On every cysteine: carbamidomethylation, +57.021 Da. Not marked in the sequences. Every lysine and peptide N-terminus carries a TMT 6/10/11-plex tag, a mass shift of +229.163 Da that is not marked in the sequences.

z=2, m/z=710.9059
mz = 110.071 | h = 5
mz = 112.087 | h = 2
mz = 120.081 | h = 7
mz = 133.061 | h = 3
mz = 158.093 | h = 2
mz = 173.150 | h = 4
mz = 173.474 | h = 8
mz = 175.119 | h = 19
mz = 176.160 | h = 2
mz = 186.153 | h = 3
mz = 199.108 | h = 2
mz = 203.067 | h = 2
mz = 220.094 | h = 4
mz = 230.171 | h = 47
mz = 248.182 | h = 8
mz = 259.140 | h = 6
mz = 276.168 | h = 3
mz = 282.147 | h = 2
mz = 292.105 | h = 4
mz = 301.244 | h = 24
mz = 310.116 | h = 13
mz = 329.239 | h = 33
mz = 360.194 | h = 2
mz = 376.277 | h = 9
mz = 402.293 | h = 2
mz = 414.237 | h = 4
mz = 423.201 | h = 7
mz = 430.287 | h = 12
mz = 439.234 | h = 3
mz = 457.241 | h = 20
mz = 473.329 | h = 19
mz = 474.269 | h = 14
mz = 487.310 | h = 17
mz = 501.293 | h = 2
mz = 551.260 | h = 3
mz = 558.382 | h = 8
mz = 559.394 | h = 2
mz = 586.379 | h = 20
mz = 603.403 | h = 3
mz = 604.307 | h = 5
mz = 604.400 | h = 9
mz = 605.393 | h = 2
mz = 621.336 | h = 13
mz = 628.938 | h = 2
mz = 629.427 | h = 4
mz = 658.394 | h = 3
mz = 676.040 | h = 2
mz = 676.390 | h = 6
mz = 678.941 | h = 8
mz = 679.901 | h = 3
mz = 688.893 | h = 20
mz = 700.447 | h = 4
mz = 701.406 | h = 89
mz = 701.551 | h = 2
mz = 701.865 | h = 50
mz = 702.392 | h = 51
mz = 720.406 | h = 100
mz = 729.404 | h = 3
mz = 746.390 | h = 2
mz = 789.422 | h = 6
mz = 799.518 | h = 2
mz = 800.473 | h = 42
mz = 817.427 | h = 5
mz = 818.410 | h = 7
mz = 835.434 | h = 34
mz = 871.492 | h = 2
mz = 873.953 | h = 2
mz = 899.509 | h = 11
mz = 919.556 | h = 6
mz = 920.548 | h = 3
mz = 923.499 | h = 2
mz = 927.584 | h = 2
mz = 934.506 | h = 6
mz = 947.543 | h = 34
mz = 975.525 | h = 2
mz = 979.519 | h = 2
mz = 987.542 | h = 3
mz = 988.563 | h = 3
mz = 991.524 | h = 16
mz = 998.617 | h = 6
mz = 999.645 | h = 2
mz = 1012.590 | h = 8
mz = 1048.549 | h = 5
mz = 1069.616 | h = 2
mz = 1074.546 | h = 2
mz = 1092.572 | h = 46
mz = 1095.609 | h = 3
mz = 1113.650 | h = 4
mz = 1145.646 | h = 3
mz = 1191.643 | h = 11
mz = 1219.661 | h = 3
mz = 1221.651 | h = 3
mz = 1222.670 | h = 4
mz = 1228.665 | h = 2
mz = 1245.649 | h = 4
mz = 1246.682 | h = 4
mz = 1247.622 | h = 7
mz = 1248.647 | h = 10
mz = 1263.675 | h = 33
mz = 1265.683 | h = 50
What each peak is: 175.12 (y1); 276.17 (y2); 474.27 (y4); 621.34 (y5); 720.41 (y6); 835.43 (y7); 934.51 (y8); 991.52 (y9); 1092.57 (y10); 329.24 (b1); 430.29 (b2); 487.31 (b3); 586.38 (b4); 701.41 (b5); 800.47 (b6); 947.54 (b7); 1145.65 (b9); 1246.68 (b10); 158.09 (y1-NH3); 259.14 (y2-NH3); 457.24 (y4-NH3); 604.31 (y5-NH3); 817.43 (y7-H2O); 818.41 (y7-NH3); 301.24 (a1); 402.29 (a2); 558.38 (a4); 702.39 (precursor-NH3²⁺); 199.11 (internal PT); 112.09 (imm R-NH3); 120.08 (imm F); 230.17 (cleaved tag)
Rank 1: VTGVN[+0.9840]VFPTTR (very strong)
Mods: deamidation on N5
Chemical formula: C61[13C]4H106N15[15N]O19
Monoisotopic mass: 1419.7925 Da
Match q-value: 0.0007
Precursor neutral mass: 1419.797 Da
Order not fixed by the main ion series: P8-T9

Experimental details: In terms of species, the sample is from Chlamydomonas reinhardtii. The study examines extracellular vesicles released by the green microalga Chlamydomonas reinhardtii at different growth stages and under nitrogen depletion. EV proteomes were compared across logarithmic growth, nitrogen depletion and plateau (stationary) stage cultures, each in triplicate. Recorded for this sample: material: extracellular vesicles from culture medium. Digested with trypsin. MS/MS on Orbitrap Fusion, fragmentation by HCD.